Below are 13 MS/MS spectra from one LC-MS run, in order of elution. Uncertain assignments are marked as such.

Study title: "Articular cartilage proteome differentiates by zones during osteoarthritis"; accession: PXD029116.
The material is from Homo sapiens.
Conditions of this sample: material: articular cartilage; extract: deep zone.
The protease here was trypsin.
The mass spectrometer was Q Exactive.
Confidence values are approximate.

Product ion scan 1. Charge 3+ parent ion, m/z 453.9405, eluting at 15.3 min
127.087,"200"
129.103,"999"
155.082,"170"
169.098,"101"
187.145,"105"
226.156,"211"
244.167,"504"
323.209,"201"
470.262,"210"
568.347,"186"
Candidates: none found

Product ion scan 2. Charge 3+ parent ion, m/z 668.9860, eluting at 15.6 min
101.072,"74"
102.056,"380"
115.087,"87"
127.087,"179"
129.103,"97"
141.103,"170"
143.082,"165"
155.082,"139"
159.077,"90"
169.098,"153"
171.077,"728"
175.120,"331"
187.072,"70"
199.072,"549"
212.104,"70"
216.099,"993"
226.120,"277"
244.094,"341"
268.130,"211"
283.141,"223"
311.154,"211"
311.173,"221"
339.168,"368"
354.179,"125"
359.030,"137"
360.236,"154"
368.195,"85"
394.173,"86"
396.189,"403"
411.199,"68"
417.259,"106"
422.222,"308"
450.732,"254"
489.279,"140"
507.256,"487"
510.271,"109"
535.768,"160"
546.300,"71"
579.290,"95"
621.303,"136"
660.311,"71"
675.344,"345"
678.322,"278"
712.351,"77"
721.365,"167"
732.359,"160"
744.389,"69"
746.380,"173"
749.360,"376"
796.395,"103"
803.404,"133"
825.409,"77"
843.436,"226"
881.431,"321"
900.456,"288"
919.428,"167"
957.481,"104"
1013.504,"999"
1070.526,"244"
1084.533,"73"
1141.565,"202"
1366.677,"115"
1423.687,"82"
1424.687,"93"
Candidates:
1. [+57.0215]-GEPGSAGPQGPPGPSGEEGKR: 0.35
Annotated peaks: y1+ +R at 175.12 | y3+ +GK at 360.24 | y4+ +E at 489.28 | y6+ +GE at 675.34 | y10+ at 1013.50 | y10++ at 507.26 | y19++ at 881.43 | b2+ +[+57.0215]-GE at 244.09 | a2+ at 216.10 | internal AGP at 226.12 | internal GPQ at 283.14 | internal PGPS at 339.17 | internal AGPQ at 354.18 | internal PGPSG at 396.19 | imm. Q at 101.07 | imm. E at 102.06

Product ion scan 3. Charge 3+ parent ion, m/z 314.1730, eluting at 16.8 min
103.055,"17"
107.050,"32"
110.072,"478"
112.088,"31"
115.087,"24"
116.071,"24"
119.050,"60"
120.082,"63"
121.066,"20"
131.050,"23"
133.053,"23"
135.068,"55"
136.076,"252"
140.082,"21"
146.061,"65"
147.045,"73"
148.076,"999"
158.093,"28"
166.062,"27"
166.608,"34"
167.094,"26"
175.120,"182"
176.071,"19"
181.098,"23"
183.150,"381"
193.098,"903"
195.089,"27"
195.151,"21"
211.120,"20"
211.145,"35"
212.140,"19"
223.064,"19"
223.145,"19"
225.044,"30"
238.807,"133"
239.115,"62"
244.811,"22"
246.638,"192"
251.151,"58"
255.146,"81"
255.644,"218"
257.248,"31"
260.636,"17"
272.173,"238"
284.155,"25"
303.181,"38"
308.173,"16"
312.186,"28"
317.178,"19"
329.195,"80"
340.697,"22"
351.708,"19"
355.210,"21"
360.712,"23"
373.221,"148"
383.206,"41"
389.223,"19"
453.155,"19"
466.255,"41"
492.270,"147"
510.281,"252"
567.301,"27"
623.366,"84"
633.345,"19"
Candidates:
1. [+57.0215]-YPIHTPR: 0.70
Annotated peaks: y1+ +R at 175.12 | y2+ +P at 272.17 | y3+ +T at 373.22 | y4+ +H at 510.28 | y4++ at 255.64 | y5+ +I at 623.37 | y5++ at 312.19 | y6++ +P at 360.71 | y1-NH3+ at 158.09 | y2-NH3+ at 255.15 | y3-H2O+ at 355.21 | y4-H2O+ at 492.27 | y4-H2O++ at 246.64 | y5-H2O++ at 303.18 | y6-H2O++ at 351.71 | a1+ at 193.10 | internal PI-CO at 183.15 | internal HT-CO at 211.12 | internal PI at 211.15 | internal HT at 239.12 | internal IH at 251.15 | imm. H at 110.07 | imm. R-NH3 at 112.09 | imm. Y at 136.08

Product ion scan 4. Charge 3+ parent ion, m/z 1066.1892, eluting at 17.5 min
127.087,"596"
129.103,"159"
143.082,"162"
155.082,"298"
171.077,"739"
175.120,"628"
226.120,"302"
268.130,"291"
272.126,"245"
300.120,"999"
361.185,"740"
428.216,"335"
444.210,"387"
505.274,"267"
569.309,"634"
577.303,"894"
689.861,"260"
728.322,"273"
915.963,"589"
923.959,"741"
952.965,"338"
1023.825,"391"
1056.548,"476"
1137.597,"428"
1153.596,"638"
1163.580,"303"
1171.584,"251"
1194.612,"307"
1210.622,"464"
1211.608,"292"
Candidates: no peptide assigned

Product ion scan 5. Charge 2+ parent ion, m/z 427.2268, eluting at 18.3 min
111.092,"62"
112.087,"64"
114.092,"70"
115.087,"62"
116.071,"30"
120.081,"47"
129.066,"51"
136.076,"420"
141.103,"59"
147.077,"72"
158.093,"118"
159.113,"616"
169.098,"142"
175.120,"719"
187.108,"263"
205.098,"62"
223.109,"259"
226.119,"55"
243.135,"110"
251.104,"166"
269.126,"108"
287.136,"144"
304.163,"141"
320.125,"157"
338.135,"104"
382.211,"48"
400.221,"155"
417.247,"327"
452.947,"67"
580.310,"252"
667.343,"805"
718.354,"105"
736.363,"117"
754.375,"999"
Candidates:
1. VSSYLQ[+0.9840]R: 0.99
Theoretical neutral mass: 852.4341 Da | Explained intensity: 87% | Organism: Homo sapiens
Annotated peaks: y1+ +R at 175.12 | y2+ +Q[+0.9840] at 304.16 | y3+ +L at 417.25 | y4+ +Y at 580.31 | y5+ +S at 667.34 | y6+ +S at 754.38 | b2+ +VS at 187.11 | y1-NH3+ at 158.09 | y2-NH3+ at 287.14 | y3-NH3+ at 400.22 | y6-H2O+ at 736.36 | b2-H2O+ at 169.10 | a2+ at 159.11 | internal SY-CO at 223.11 | internal LQ[+0.9840] at 243.14 | internal SY at 251.10 | internal SSY-H2O at 320.13 | internal SSY at 338.14 | imm. R-NH3 at 112.09 | imm. Y at 136.08

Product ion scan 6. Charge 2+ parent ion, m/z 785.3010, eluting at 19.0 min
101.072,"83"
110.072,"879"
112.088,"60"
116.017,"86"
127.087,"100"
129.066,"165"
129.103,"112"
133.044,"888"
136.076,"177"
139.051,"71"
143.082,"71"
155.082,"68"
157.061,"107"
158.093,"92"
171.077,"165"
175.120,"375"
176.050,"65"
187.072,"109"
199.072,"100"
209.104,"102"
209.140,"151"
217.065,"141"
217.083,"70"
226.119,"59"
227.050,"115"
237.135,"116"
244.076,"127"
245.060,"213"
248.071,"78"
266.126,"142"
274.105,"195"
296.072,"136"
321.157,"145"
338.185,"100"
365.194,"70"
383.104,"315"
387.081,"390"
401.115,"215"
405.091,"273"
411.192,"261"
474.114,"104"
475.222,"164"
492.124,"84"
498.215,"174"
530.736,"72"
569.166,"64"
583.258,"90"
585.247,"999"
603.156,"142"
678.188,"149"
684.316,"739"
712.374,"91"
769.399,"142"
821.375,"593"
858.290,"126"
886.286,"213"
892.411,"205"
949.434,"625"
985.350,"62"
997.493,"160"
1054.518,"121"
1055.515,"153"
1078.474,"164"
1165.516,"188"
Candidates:
1. C[+39.9949]TC[+57.0215]SEGAHVSC[+57.0215]YR: 0.75
Annotated peaks: y1+ +R at 175.12 | y2+ +Y at 338.19 | y3+ +C[+57.0215] at 498.22 | y4+ +S at 585.25 | y5+ +V at 684.32 | y6+ +H at 821.38 | y6++ at 411.19 | y7+ +A at 892.41 | y8+ +G at 949.43 | y8++ at 475.22 | y9+ +E at 1078.47 | y10+ +S at 1165.52 | y10++ at 583.26 | b2+ +C[+39.9949]T at 245.06 | b3+ +C[+57.0215] at 405.09 | b4+ +S at 492.12 | b6+ +EG at 678.19 | b8+ +AH at 886.29 | b9+ +V at 985.35 | y1-NH3+ at 158.09 | y2-NH3+ at 321.16 | y9-H2O++ at 530.74 | b2-H2O+ at 227.05 | b3-H2O+ at 387.08 | b4-H2O+ at 474.11 | b5-H2O+ at 603.16 | a1+ at 116.02 | a2+ at 217.07 | a8+ at 858.29 | internal GA-CO at 101.07 | internal GA at 129.07 | internal EG at 187.07 | internal SE-H2O at 199.07 | internal AH at 209.10 | internal HV-CO at 209.14 | internal SE at 217.08 | internal HV at 237.14 | internal C[+57.0215]S at 248.07 | internal GAH at 266.13 | internal SEG at 274.11 | internal GAHV at 365.19 | imm. H at 110.07 | imm. R-NH3 at 112.09 | imm. C(cam) at 133.04 | imm. Y at 136.08

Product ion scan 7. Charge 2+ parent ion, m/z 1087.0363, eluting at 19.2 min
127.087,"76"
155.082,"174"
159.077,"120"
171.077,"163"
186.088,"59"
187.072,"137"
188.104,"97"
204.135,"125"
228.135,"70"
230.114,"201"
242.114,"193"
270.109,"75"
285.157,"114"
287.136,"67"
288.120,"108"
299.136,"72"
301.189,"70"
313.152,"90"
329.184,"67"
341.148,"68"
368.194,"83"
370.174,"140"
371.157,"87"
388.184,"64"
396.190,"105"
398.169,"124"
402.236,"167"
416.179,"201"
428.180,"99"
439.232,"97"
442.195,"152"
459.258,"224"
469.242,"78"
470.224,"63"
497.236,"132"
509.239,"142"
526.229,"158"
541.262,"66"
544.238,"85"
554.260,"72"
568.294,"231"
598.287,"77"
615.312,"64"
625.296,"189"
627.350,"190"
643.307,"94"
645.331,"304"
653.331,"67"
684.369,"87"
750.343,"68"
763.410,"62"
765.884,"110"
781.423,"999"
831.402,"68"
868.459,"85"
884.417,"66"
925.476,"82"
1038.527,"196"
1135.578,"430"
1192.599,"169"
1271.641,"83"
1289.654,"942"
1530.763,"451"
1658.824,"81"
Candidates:
1. GETGAVGAP[+15.9949]GAPGPP[+15.9949]GSPGPAGPTGK: 0.70
Annotated peaks: y2+ +GK at 204.14 | y4+ +PT at 402.24 | y5+ +G at 459.26 | y7+ +PA at 627.35 | y8+ +G at 684.37 | y9+ +P at 781.42 | y10+ +S at 868.46 | y11+ +G at 925.48 | y12+ +P[+15.9949] at 1038.53 | y13+ +P at 1135.58 | y13++ at 568.29 | y14+ +G at 1192.60 | y15+ +P at 1289.65 | y15++ at 645.33 | y18+ +P[+15.9949]GA at 1530.76 | y18++ at 765.88 | y20+ +GA at 1658.82 | b2+ +GE at 187.07 | b3+ +T at 288.12 | b5+ +GA at 416.18 | b8+ +VGA at 643.31 | b11+ +P[+15.9949]GA at 884.42 | y9-H2O+ at 763.41 | y15-H2O+ at 1271.64 | b3-H2O+ at 270.11 | b5-H2O+ at 398.17 | b6-H2O+ at 497.24 | b7-H2O+ at 554.26 | b8-H2O+ at 625.30 | a2+ at 159.08 | a5+ at 388.18 | a8+ at 615.31 | internal PG-CO at 127.09 | internal PG at 155.08 | internal P[+15.9949]G at 171.08 | internal GAV at 228.14 | internal TGA at 230.11 | internal GAP[+15.9949] at 242.11 | internal GAVG at 285.16 | internal GAP[+15.9949]G at 299.14 | internal AP[+15.9949]GA at 313.15 | internal TGAV at 329.18 | internal P[+15.9949]GAPG at 396.19 | internal PGPP[+15.9949]GS at 509.24

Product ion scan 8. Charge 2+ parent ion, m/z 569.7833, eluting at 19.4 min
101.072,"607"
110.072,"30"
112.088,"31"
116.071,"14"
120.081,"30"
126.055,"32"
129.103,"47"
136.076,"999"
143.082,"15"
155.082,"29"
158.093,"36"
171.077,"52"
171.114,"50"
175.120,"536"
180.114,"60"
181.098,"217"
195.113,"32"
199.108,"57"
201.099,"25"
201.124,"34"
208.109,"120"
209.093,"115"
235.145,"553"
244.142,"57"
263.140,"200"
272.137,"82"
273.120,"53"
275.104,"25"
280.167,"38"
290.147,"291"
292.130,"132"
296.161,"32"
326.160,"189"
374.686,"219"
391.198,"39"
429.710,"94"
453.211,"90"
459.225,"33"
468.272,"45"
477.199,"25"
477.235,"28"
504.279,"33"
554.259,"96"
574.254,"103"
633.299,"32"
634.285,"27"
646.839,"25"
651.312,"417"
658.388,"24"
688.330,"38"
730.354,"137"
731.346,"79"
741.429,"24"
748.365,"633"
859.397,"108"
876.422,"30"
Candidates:
1. VYQPPTYN[+0.9840]R: 0.99
Theoretical neutral mass: 1137.5455 Da | Explained intensity: 86% | Organism: Homo sapiens
Annotated peaks: y1+ +R at 175.12 | y2+ +N[+0.9840] at 290.15 | y3+ +Y at 453.21 | y4+ +T at 554.26 | y5+ +P at 651.31 | y5++ at 326.16 | y6+ +P at 748.37 | y6++ at 374.69 | y7+ +Q at 876.42 | b2+ +VY at 263.14 | b3+ +Q at 391.20 | y1-NH3+ at 158.09 | y2-H2O+ at 272.14 | y2-NH3+ at 273.12 | y5-H2O+ at 633.30 | y5-NH3+ at 634.29 | y6-H2O+ at 730.35 | y7-NH3+ at 859.40 | y7-H2O++ at 429.71 | a2+ at 235.15 | internal PT-CO at 171.11 | internal PT-H2O at 181.10 | internal PP at 195.11 | internal PT at 199.11 | internal YQ at 292.13 | internal PPT at 296.16 | internal PPTY at 459.23 | internal PTYN[+0.9840] at 477.20 | internal PPTYN[+0.9840] at 574.25 | imm. Q at 101.07 | imm. R-NH3 at 112.09 | imm. Y at 136.08

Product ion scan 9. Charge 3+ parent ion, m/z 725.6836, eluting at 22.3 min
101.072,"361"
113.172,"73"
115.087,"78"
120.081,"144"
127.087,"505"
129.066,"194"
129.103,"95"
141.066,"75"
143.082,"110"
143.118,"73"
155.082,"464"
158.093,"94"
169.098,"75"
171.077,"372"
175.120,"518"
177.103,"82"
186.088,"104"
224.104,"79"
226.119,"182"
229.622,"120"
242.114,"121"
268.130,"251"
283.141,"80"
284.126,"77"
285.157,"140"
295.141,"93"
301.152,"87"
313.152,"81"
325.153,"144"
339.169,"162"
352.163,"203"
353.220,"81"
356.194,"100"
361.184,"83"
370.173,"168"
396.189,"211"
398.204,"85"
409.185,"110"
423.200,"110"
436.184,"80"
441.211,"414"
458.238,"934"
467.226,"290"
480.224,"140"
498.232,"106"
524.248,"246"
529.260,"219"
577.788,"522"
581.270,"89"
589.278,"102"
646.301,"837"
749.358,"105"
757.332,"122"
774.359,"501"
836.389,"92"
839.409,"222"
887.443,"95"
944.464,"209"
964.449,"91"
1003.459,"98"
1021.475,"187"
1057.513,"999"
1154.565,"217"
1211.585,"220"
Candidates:
1. GASGPAGPP[+15.9949]GAQGPP[+15.9949]GLQGMPGER: 0.70
Annotated peaks: y1+ +R at 175.12 | y3+ +GE at 361.18 | y4+ +P at 458.24 | y4++ at 229.62 | y5+ +M at 589.28 | y5++ at 295.14 | y6+ +G at 646.30 | y7+ +Q at 774.36 | y8+ +L at 887.44 | y9+ +G at 944.46 | y10+ +P[+15.9949] at 1057.51 | y10++ at 529.26 | y11+ +P at 1154.57 | y11++ at 577.79 | y12+ +G at 1211.59 | y17++ at 839.41 | b2+ +GA at 129.07 | b5+ +SGP at 370.17 | b6+ +A at 441.21 | b7+ +G at 498.23 | b11+ at 836.39 | b12+ +Q at 964.45 | b13+ +G at 1021.48 | y1-NH3+ at 158.09 | y7-NH3+ at 757.33 | b5-H2O+ at 352.16 | b6-H2O+ at 423.20 | b7-H2O+ at 480.22 | b13-H2O+ at 1003.46 | a2+ at 101.07 | internal GP-CO at 127.09 | internal P[+15.9949]G-CO at 143.08 | internal GP at 155.08 | internal PA at 169.10 | internal P[+15.9949]G at 171.08 | internal QG at 186.09 | internal SGP-H2O at 224.10 | internal GPA at 226.12 | internal SGP at 242.11 | internal GPP[+15.9949] at 268.13 | internal QGP at 283.14 | internal PGE at 284.13 | internal ASGP at 313.15 | internal GPP[+15.9949]G at 325.15 | internal AGPP[+15.9949] at 339.17 | internal GLQG at 356.19 | internal QGPP[+15.9949] at 396.19 | internal PP[+15.9949]GAQ at 467.23 | internal PP[+15.9949]GAQG at 524.25

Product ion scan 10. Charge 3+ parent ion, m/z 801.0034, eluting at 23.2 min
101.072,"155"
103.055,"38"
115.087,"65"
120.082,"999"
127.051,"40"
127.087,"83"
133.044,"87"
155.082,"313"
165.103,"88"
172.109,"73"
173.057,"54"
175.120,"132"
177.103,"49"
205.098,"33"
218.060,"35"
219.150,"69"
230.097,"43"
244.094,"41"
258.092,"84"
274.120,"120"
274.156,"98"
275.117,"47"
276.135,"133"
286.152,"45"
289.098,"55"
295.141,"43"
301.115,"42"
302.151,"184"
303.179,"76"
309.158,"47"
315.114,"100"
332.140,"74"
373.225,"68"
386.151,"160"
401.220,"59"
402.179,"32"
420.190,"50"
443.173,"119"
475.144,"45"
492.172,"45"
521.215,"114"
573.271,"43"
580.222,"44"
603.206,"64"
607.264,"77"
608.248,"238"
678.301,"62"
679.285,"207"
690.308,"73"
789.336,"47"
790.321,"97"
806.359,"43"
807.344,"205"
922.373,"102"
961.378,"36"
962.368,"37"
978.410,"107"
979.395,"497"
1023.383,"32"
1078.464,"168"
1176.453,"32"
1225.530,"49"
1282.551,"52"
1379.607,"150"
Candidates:
1. GSFQC[+57.0215]GPC[+57.0215]QPGFVGDQASGC[+57.0215]Q[+0.9840]R: 0.65
Annotated peaks: y1+ +R at 175.12 | y4+ +GC[+57.0215]Q[+0.9840] at 521.22 | y5+ +S at 608.25 | y6+ +A at 679.29 | y7+ +Q at 807.34 | y8+ +D at 922.37 | y9+ +G at 979.40 | y10+ +V at 1078.46 | y11+ +F at 1225.53 | y12+ +G at 1282.55 | y13+ +P at 1379.61 | y13++ at 690.31 | b4+ at 420.19 | b5+ +C[+57.0215] at 580.22 | b11+ at 1176.45 | y2-H2O+ at 286.15 | y7-H2O+ at 789.34 | y7-NH3+ at 790.32 | y9-H2O+ at 961.38 | y9-NH3+ at 962.37 | b2-H2O+ at 127.05 | b3-H2O+ at 274.12 | b4-H2O+ at 402.18 | internal GP-CO at 127.09 | internal GP at 155.08 | internal GD at 173.06 | internal GF-CO at 177.10 | internal GF at 205.10 | internal C[+57.0215]G at 218.06 | internal PC[+57.0215]-CO at 230.10 | internal DQ at 244.09 | internal PC[+57.0215] at 258.09 | internal FQ at 276.14 | internal QC[+57.0215] at 289.10 | internal GDQ at 301.12 | internal PGF at 302.15 | internal C[+57.0215]GP at 315.11 | internal PC[+57.0215]Q at 386.15 | internal PGFV at 401.22 | internal QC[+57.0215]GP at 443.17 | internal C[+57.0215]GPC[+57.0215] at 475.14 | internal PGFVGD at 573.27 | imm. Q at 101.07 | imm. F at 120.08 | imm. C(cam) at 133.04

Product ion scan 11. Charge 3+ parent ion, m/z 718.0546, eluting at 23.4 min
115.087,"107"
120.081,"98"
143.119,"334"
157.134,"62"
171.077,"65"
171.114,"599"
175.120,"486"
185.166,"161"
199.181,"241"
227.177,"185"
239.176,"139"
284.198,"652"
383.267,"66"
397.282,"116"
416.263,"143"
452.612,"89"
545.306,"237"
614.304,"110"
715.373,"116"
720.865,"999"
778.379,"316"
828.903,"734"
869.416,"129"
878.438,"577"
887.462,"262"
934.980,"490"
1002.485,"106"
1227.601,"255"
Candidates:
1. VAIIVTDGRPQDQVN[+0.9840]EVAAR: 0.75
2. VAIIVTDGRPQDQ[+0.9840]VNEVAAR: 0.25
Positional isomers that this scan does not fully resolve.
Organism: Homo sapiens
Annotated peaks (top candidate): y1+ +R at 175.12 | y4+ +VAA at 416.26 | y5+ +E at 545.31 | y8+ +QVN[+0.9840] at 887.46 | y9+ +D at 1002.49 | y11+ +PQ at 1227.60 | y11++ at 614.30 | y13++ +GR at 720.87 | y14++ +D at 778.38 | y15++ +T at 828.90 | y16++ +V at 878.44 | y17++ +I at 934.98 | b2+ +VA at 171.11 | b3+ +I at 284.20 | b4+ +I at 397.28 | a2+ at 143.12 | internal II-CO at 199.18 | internal II at 227.18

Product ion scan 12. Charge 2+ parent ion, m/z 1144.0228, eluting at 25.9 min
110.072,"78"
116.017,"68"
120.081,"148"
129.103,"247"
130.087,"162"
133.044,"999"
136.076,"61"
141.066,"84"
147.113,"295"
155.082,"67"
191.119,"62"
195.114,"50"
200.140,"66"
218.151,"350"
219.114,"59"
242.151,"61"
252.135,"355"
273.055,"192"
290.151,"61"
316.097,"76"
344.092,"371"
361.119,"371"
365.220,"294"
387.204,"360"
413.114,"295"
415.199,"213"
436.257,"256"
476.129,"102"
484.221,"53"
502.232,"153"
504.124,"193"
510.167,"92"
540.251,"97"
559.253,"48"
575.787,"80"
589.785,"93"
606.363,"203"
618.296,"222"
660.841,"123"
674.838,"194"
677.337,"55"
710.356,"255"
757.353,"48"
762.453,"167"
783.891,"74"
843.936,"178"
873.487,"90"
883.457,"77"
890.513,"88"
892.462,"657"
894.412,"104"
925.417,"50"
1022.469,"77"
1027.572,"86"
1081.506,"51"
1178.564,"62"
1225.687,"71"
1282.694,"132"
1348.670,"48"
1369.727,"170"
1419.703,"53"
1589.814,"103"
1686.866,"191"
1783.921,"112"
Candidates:
1. C[+39.9949]EAC[+57.0215]PPGYSGPTHQGVGLAFAK: 0.75
Annotated peaks: y1+ +K at 147.11 | y2+ +A at 218.15 | y3+ +F at 365.22 | y4+ +A at 436.26 | y6+ +GL at 606.36 | y8+ +GV at 762.45 | y9+ +Q at 890.51 | y10+ +H at 1027.57 | y13+ +GPT at 1282.69 | y14+ +S at 1369.73 | y16+ +GY at 1589.81 | y17+ +P at 1686.87 | y17++ at 843.94 | y18+ +P at 1783.92 | y18++ at 892.46 | b2+ +C[+39.9949]E at 273.06 | b3+ +A at 344.09 | b4+ +C[+57.0215] at 504.12 | y1-H2O+ at 129.10 | y1-NH3+ at 130.09 | y2-H2O+ at 200.14 | y9-NH3+ at 873.49 | y18-H2O++ at 883.46 | a1+ at 116.02 | a3+ at 316.10 | a4+ at 476.13 | internal PG at 155.08 | internal AF-CO at 191.12 | internal PP at 195.11 | internal AF at 219.11 | internal GLA at 242.15 | internal PPG at 252.14 | internal AFA at 290.15 | internal EAC[+57.0215] at 361.12 | internal PPGY at 415.20 | internal PPGYS at 502.23 | internal PPGYSG at 559.25 | imm. H at 110.07 | imm. F at 120.08 | imm. C(cam) at 133.04 | imm. Y at 136.08

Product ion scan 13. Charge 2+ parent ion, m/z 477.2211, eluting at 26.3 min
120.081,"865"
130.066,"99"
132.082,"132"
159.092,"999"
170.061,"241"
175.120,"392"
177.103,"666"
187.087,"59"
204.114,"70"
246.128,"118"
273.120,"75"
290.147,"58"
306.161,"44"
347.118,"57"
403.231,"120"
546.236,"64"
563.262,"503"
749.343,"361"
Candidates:
1. GFWC[+57.0215]LN[+0.9840]R: 0.99
Theoretical neutral mass: 952.4225 Da | Explained intensity: 86%
Annotated peaks: y1+ +R at 175.12 | y2+ +N[+0.9840] at 290.15 | y3+ +L at 403.23 | y4+ +C[+57.0215] at 563.26 | y5+ +W at 749.34 | y2-NH3+ at 273.12 | y4-NH3+ at 546.24 | b2-H2O+ at 187.09 | a2+ at 177.10 | internal WC[+57.0215] at 347.12 | imm. F at 120.08 | imm. W at 159.09